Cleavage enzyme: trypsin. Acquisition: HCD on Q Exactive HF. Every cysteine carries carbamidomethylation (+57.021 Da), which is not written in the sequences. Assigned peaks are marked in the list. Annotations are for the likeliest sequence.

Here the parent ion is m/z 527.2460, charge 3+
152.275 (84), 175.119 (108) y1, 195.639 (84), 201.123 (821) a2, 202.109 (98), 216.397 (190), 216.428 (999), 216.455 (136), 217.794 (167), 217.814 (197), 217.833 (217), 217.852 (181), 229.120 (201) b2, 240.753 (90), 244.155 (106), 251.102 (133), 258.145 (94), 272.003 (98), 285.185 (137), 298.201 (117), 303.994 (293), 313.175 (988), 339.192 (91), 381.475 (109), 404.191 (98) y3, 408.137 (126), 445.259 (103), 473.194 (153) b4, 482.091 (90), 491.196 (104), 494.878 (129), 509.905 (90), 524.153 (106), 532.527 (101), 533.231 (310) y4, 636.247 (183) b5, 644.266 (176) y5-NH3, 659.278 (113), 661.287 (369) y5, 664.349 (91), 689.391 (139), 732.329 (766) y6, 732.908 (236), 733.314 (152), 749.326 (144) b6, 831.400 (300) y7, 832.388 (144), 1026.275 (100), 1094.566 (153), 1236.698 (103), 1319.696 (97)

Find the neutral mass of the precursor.
Computed: 1578.716 Da. Method: (m/z − 1.00728) × 3.

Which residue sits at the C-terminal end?
Arginine (R).

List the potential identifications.
DIEDYIVAQENDR (confident, 99%)

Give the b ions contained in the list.
b2, b4, b5 and b6.

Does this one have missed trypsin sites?
No missed cleavages.